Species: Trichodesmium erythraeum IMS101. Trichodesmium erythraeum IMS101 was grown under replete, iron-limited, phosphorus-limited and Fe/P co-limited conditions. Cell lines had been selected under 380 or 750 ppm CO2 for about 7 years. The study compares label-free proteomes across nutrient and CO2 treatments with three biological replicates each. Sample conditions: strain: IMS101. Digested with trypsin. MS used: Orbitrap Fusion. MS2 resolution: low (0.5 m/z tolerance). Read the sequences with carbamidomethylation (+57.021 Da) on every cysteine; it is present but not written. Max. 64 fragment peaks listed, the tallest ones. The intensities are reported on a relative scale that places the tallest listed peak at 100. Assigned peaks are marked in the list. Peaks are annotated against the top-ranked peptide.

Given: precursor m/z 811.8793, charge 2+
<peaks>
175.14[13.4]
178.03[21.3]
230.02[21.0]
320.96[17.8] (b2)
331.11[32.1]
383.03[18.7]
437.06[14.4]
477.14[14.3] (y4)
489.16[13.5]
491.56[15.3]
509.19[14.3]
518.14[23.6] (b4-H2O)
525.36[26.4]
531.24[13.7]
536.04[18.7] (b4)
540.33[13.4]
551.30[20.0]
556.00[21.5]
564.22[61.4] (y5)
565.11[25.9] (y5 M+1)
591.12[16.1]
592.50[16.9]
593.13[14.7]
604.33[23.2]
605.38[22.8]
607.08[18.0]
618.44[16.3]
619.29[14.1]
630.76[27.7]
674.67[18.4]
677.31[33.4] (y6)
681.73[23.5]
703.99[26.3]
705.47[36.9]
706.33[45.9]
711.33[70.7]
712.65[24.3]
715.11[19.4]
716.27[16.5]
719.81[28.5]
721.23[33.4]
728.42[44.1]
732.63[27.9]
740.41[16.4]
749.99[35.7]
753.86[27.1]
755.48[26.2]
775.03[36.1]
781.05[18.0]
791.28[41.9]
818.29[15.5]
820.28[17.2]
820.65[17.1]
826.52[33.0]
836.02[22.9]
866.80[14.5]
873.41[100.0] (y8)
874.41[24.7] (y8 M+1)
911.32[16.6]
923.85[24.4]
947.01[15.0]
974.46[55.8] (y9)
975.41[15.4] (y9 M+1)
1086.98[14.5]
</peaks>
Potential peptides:
  CCTNITPVISSQDK [firm]
PTMs: only the fixed ones
Calculated monoisotopic mass: 1621.7440 Da
Precursor error: +0.0 ppm
Intensity explained: 24%
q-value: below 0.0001
From protein: Alpha-glucosidase (Tery_4624, Q10VX8)
Organism: Trichodesmium erythraeum
Stretches of unproven order: T3-N4, P7-V8, S11-K14